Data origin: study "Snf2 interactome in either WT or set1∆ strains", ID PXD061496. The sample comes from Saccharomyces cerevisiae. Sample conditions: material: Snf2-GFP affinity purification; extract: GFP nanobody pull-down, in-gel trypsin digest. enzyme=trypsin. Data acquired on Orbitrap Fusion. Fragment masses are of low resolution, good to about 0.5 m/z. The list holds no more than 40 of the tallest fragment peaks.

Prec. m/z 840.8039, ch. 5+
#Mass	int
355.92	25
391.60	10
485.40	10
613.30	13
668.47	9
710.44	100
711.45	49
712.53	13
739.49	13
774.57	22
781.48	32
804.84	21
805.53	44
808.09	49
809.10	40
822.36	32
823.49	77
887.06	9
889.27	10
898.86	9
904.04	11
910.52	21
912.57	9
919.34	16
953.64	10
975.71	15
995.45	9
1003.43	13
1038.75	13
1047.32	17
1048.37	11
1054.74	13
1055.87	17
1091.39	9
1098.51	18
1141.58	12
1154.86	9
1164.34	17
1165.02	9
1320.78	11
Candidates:
* N(deam)PFNKPNIETGENHN(deam)GQSISNENDVKPISIEAPQFYR | unlikely, 10%
* NPFNKPNIETGEN(deam)HN(deam)GQSISNENDVKPISIEAPQFYR | unlikely, 10%
* NPFNKPNIETGENHN(deam)GQSISN(deam)ENDVKPISIEAPQFYR | unlikely, 5%
* NPFNKPNIETGENHN(deam)GQ(deam)SISNENDVKPISIEAPQFYR | unlikely, 5%
Positional isomers that this scan does not fully resolve.
Ions assigned, taking the likeliest candidate: 485.40 is y3 | 613.30 is y4 | 710.44 is y5 | 355.92 is y5++ | 781.48 is y6 | 910.52 is y7 | 1320.78 is y11 | 774.57 is y13++ | 889.27 is y15++ | 1091.39 is b20++ | 1164.34 is b32+++ | 1038.75 is b19-H2O++ | 953.64 is y16++ or y25+++ | 711.45 is y5 isotope